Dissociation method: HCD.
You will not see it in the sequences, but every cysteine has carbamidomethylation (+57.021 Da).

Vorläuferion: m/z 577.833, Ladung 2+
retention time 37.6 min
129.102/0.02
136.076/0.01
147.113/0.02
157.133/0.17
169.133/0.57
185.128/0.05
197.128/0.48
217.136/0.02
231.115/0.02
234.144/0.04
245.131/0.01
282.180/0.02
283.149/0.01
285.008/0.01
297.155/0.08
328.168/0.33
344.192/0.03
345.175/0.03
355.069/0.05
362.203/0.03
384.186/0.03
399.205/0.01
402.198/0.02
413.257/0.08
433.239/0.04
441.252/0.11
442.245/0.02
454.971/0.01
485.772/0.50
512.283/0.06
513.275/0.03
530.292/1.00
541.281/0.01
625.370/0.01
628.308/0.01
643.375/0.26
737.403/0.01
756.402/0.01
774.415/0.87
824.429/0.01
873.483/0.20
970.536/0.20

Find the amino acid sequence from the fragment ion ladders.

Precursor m/z 577.833, charge 2+, neutral mass 1153.651 Da.

y series read C-terminus first; origin at water plus a proton (19.018):
y1 147.113: +128.095 = K
y2 234.144: +87.031 = S
y3 362.203: +128.059 = Q
y4 433.239: +71.036 = A
y5 530.292: +97.053 = P
y6 643.375: +113.083 = L/I
y7 774.415: +131.040 = M
y8 873.483: +99.068 = V
y9 970.536: +97.053 = P
How far from the last y ion to MH+? 184.12 = a gap that could be A + L/I

b ladder, starting at 1.007 for a proton, read from the N-terminus:
b2 185.128: +184.121 = a gap that could be A + L/I
b3 282.180: +97.052 = P
b5 512.283: +230.103 = a gap that could be E + T, or M + V
b6 625.370: +113.087 = L/I

Result: [gap 184.121]PVMLPAQSK, incomplete where a mass is shown. Read L as L or I.

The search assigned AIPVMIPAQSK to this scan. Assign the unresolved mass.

The gap of 184.121 is AI, calculated 184.121.
Calculated mass 1153.653 Da; observed 1153.651 Da.

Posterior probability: 99%
Fragment matches:
147.11  y1+
234.14  y2+
362.20  y3+
433.24  y4+
530.29  y5+
643.38  y6+
774.42  y7+
873.48  y8+
970.54  y9+
485.77  y9++
185.13  b2+
282.18  b3+
512.28  b5+
625.37  b6+
129.10  y1-H2O+
344.19  y3-H2O+
345.18  y3-NH3+
756.40  y7-H2O+
157.13  a2+
169.13  PV-CO internal
197.13  PV internal
217.14  MI-CO internal
231.12  VM internal
245.13  MI internal
297.16  PAQ internal
328.17  PVM internal
384.19  PAQS internal
441.25  IPVM internal